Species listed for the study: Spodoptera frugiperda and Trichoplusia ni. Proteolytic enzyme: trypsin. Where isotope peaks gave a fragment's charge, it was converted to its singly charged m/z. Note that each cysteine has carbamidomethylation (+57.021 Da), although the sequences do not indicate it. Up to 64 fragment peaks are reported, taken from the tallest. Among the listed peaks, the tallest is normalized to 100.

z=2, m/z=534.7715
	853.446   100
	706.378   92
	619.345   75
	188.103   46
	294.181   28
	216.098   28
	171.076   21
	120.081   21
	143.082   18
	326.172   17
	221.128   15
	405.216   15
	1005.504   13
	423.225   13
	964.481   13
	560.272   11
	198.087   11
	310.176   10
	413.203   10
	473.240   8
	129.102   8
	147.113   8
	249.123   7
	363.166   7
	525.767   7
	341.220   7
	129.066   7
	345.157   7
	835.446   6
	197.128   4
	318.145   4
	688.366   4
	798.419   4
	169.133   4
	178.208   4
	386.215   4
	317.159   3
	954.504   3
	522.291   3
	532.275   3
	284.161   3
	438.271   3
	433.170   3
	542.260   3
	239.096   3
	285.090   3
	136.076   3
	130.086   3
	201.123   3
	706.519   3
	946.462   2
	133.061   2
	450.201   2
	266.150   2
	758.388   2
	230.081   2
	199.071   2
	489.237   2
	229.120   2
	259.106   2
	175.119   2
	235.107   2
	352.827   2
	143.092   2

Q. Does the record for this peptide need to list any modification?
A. No, nothing to report.

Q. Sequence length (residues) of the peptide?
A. Residues: 9.

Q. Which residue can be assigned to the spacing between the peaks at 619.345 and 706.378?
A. The separation is 87.033, consistent with serine (S) at residue mass 87.032.

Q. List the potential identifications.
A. NTFSPVEFK [confident, 99%]

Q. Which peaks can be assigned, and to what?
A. y7 853.446, y6 706.378, y5 619.345, a2 188.103, y2 294.181, b2 216.098, imm. F 120.081, PVE internal 326.172, TF-CO internal 221.128, y3-H2O 405.216, y3 423.225, b2-H2O 198.087, y5²⁺ 310.176, SPVE internal 413.203, PVEF internal 473.240, y1-H2O 129.102, y1 147.113, TF internal 249.123, b3 363.166, parent-H2O²⁺ 525.767, b3-H2O 345.157, PV internal 197.128, y6-H2O 688.366, PV-CO internal 169.133, y4 522.291, SPV internal 284.161, b4-NH3 433.170, y1-NH3 130.086, VE-CO internal 201.123, b4 450.201, SPV-H2O internal 266.150, b2-NH3 199.071, VE internal 229.120, FS internal 235.107

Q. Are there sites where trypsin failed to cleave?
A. No, none.